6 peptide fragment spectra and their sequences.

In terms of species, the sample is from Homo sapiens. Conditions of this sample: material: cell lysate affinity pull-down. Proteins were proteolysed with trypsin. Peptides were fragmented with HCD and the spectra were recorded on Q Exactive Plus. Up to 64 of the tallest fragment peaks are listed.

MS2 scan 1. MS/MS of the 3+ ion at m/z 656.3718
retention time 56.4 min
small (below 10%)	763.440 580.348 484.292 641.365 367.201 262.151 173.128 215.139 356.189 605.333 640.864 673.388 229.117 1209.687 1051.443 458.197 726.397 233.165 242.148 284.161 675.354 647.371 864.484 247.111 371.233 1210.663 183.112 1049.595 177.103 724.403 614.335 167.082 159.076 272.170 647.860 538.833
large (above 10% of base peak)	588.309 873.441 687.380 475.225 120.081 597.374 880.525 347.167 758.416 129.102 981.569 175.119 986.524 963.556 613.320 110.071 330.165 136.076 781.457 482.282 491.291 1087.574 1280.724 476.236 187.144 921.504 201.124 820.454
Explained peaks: y5 (588.309) | y8 (873.441) | y6 (687.380) | y4 (475.225) | b5 (597.374) | b8 (880.525) | y3 (347.167) | y7 (758.416) | b9 (981.569) | y1 (175.119) | y9 (986.524) | b9-H2O (963.556) | internal PSVTLD (613.320) | internal TLD (330.165) | b7 (781.457) | b9-H2O²⁺ (482.282) | b9²⁺ (491.291) | y10 (1087.574) | b12 (1280.724) | internal TL-CO (187.144) | internal VT (201.124) | b7-H2O (763.440) | b5-NH3 (580.348) | b4 (484.292) | b12²⁺ iso1 (641.365) | internal VT-CO (173.128) | internal TL (215.139) | b12²⁺ (640.864) | internal LD (229.117) | b11 (1209.687) | y4-NH3 (458.197) | internal QL (242.148) | internal PSV (284.161) | internal VT-H2O (183.112) | b10-H2O²⁺ (538.833)
Peptide call: KLNQLPSVTLDAVLQGDR
Certainty: very strong, 99%
Other possibilities: none found
Bonds covered: 12 of 17
Measured neutral mass: 1966.094 Da

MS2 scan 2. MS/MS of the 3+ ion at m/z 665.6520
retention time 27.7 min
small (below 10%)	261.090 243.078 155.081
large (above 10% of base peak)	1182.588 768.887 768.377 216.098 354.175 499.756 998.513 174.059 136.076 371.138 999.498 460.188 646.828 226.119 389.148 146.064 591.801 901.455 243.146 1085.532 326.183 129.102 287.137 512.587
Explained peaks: y10 (1182.588) | y14²⁺ (768.377) | internal SQ (216.098) | internal QAPG (354.175) | y8²⁺ (499.756) | y8 (998.513) | b1 (174.059) | Y immonium (136.076) | b3-H2O (371.138) | b4 (460.188) | y11-H2O²⁺ (646.828) | internal QP (226.119) | b3 (389.148) | a1 (146.064) | y10²⁺ (591.801) | y7 (901.455) | y9 (1085.532) | y2-NH3 (287.137) | b2 (261.090) | b2-H2O (243.078) | internal PG (155.081)
Peptide call: (ac)-MSQAPGAQPSPPTVYHER
Certainty: strong, 90%
Other possibilities: none found
Bonds covered: 8 of 17
Measured neutral mass: 1993.934 Da

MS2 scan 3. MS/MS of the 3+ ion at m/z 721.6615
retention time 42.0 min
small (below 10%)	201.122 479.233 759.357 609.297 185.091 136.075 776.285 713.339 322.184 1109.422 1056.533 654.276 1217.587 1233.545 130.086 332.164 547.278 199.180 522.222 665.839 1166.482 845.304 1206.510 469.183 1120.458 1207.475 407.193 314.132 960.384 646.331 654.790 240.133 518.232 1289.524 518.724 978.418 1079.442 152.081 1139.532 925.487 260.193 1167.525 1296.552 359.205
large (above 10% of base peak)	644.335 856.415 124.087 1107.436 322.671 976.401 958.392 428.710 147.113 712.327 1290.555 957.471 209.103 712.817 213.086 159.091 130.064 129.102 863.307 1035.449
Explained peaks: y6 (644.335) | y8 (856.415) | b9 (1107.436) | y6²⁺ (322.671) | b8 (976.401) | b8-H2O (958.392) | y8²⁺ (428.710) | y9 (957.471) | internal PD (213.086) | b7 (863.307) | internal SI (201.122) | y9²⁺ (479.233) | y7 (759.357) | internal PS (185.091) | b6 (776.285) | y10 (1056.533) | b11²⁺ (654.276) | internal SIM (332.164) | y5 (547.278) | b7-H2O (845.304) | b10 (1206.510) | b4 (469.183) | internal TPD (314.132) | b11-H2O (1289.524) | a9 (1079.442) | y3 (359.205)
Peptide call: AEMHC(cam)FSIMVTPDPSTPSR
Certainty: very strong, 99%
Other possibilities: none found
Bonds covered: 11 of 18
Measured neutral mass: 2161.963 Da

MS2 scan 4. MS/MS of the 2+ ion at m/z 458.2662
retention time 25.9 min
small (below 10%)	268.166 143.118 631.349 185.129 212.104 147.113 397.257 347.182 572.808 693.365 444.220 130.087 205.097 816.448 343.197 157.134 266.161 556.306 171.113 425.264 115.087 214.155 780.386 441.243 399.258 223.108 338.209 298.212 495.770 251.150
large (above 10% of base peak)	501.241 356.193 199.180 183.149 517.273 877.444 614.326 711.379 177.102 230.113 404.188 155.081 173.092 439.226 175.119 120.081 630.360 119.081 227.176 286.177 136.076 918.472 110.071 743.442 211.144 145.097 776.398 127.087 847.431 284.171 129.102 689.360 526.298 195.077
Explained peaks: y5 (517.273) | y4 (404.188) | b2-H2O (155.081) | b2 (173.092) | y1 (175.119) | y6 (630.360) | b3 (286.177) | y7 (743.442) | a2 (145.097) | b3-H2O (268.166) | b4 (399.258) | internal ALI (298.212)
Peptide call: TALILGGDR
Certainty: very strong, 99%
Other possibilities: none found
Bonds covered: 5 of 8
Measured neutral mass: 914.518 Da

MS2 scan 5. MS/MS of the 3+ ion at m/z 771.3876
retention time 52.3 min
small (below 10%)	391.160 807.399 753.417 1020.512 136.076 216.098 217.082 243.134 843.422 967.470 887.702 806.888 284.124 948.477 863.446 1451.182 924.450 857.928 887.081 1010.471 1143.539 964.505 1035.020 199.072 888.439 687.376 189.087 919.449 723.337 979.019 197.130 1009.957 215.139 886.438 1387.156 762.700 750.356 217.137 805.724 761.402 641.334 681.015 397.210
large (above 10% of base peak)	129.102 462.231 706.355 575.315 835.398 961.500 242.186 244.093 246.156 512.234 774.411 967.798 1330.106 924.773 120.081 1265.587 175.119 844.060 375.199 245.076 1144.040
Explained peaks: y16²⁺ (961.500) | b2 (244.093) | F immonium (120.081) | y1 (175.119) | b3 (391.160) | a2 (216.098) | y13²⁺ (806.888) | y14²⁺ (863.446) | y17²⁺ (1035.020) | y7 (919.449) | y12²⁺ (750.356) | y16³⁺ (641.334)
Peptide call: NEFPVILSIENHC(cam)SIQQQR
Certainty: strong, 90%
Other possibilities: none found
Bonds covered: 7 of 18
Measured neutral mass: 2311.141 Da

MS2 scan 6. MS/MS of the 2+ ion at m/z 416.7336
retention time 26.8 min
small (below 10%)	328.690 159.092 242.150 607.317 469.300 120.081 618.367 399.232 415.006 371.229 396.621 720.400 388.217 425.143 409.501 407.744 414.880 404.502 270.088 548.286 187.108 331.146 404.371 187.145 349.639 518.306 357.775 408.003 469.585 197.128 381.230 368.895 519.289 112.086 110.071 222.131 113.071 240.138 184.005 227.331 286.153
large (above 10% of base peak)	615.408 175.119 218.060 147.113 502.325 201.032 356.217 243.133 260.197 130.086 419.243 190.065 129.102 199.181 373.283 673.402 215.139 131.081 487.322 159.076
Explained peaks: y5 (615.408) | b2 (218.060) | y1 (147.113) | y4 (502.325) | internal LEL (356.217) | y2 (260.197) | y1-NH3 (130.086) | a2 (190.065) | y1-H2O (129.102) | y3 (373.283) | internal LELI (469.300) | b3 (331.146)
Peptide call: GC(cam)LELIK
Certainty: very strong, 99%
Other possibilities: none found
Bonds covered: 5 of 6
Measured neutral mass: 831.453 Da